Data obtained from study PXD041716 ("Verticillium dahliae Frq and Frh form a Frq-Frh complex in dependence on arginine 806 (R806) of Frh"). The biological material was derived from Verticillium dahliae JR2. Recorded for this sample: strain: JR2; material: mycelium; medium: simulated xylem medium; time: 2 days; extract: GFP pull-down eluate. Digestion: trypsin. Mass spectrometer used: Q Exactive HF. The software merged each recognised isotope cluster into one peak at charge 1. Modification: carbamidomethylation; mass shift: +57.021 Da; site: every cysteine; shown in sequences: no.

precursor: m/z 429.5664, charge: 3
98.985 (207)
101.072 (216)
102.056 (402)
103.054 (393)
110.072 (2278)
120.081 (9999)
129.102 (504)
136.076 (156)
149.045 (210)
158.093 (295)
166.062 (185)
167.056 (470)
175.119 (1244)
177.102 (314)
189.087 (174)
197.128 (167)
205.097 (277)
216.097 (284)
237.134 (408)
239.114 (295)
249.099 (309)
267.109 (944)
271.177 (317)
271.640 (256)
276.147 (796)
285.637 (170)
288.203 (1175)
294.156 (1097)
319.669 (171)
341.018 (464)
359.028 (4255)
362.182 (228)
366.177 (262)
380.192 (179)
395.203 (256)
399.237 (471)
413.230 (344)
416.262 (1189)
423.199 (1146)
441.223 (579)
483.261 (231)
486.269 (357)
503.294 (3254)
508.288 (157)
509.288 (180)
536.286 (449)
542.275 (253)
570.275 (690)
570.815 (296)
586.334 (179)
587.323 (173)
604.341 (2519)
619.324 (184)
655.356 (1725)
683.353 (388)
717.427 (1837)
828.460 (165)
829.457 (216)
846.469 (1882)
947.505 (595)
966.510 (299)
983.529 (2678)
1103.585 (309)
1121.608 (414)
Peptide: FGVHELTSQLR, 99%
Elemental formula: C57H91N17O17 | Explained intensity: 77% | Cleavages seen: 9 of 10 | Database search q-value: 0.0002 | Order not shown by the fragments: F1-G2
Labelled peaks: immonium F at 120.081, y4 at 503.294, y8 at 983.529, y5 at 604.341, immonium H at 110.072, y7 at 846.469, y6 at 717.427, a6 at 655.356, y1 at 175.119, y3 at 416.262, y2 at 288.203, int. GVHE at 423.199, int. GVH at 294.156, int. HE at 267.109, b4 at 441.223, y3-NH3 at 399.237, y10-H2O at 1121.608, int. VH at 237.134, immonium E at 102.056, b6 at 683.353, y4-NH3 at 486.269, a4 at 413.230, y2-NH3 at 271.177, a2 at 177.102, int. HE-H2O at 249.099, y8-NH3 at 966.510, y1-NH3 at 158.093, int. HE-CO at 239.114, int. SQ at 216.097, b2 at 205.097, int. VHE at 366.177, y8-H2O++ at 483.261, int. HEL-H2O at 362.182, immonium Q at 101.072, int. HEL at 380.192, y5-H2O at 586.334, int. TS at 189.087, b5++ at 285.637, y7-H2O at 828.460